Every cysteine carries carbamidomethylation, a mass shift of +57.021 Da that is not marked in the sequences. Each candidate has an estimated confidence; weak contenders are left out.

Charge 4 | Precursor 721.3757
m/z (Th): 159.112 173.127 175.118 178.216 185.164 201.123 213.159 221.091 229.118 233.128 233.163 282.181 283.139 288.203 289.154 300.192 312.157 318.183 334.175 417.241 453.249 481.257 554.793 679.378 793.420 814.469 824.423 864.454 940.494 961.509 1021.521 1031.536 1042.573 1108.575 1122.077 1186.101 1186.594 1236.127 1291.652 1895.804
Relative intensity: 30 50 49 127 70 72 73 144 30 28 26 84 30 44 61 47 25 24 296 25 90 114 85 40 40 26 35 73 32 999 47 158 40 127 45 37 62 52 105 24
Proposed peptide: IVRSHGVQ[-17.0265]TM[+15.9949]VVLNNLEPNTTYEIR (prob. 20%); alternatively IVRSHGVQTM[+15.9949]VVLN[-17.0265]NLEPNTTYEIR (prob. 5%); alternatively IVRSHGVQTM[+15.9949]VVLNN[-17.0265]LEPNTTYEIR (prob. 5%)
Ion assignments, assuming the first:
  175.118 y1+
  185.164 a2+
  213.159 b2+
  288.203 y2+
  417.241 y3+
  481.257 b9++
  554.793 b10++
  824.423 b15++
  961.509 b9+
  1108.575 b10+

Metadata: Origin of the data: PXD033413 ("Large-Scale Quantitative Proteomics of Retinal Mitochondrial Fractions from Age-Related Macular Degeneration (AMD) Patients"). Sampled organism(s): Homo sapiens. Cleavage enzyme: trypsin. Spectrometer: Orbitrap Fusion Lumos.